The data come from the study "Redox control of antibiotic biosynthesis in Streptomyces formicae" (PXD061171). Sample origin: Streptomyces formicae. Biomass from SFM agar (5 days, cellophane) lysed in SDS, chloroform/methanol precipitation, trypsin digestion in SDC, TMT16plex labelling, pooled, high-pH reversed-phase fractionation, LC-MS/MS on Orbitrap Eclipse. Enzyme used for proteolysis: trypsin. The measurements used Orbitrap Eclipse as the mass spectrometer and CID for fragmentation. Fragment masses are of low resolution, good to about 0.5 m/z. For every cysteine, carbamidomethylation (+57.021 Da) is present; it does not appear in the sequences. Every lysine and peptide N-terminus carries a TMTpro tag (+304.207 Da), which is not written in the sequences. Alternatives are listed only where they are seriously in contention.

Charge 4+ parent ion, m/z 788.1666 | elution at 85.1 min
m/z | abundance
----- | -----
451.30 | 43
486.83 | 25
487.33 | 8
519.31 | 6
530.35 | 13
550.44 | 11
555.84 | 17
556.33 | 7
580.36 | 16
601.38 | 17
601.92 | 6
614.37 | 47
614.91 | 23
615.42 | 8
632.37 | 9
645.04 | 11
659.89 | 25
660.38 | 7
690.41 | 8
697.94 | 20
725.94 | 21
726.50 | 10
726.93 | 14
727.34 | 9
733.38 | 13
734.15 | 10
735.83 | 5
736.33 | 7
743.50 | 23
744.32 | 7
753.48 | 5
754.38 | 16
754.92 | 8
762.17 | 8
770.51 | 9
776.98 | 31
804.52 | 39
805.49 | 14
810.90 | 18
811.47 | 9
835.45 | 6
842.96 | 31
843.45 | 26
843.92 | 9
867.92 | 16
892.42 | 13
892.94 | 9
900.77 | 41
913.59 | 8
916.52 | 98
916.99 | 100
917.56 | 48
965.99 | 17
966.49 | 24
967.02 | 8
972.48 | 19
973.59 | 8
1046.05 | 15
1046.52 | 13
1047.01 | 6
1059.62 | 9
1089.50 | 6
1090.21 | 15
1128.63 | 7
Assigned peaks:
- y1 +K, 451.30
- y2 +V, 550.44
- y5 +GDL, 835.45
- y13(2+), 842.96
- y14(2+) +F, 916.99
- y15(2+) +V, 966.49
- b2 +DV, 519.31
- b3 +I, 632.37
- b5 +GD, 804.52
- b3-H2O, 614.37
- y6(2+) or b7(2+), 486.83
- y7(2+) or b8(2+), 530.35
- y6 or b7, 972.48
- y16(2+) or b17(2+), 1046.05
- y7 or b8, 1059.62
- b5+i, 805.49
Putative peptide: DVIGDPASCVFDPALTQSHGDLVK (firm)
Mods: only the fixed ones | Calculated monoisotopic mass: 3148.6360 Da | Error: +0.4 ppm | Cleavages seen: 9 of 23 | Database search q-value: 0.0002 | Organism: Streptomyces formicae | Order not shown by the fragments: D1-V2, G4-D5, P6-C9, D12-H19, G20-L22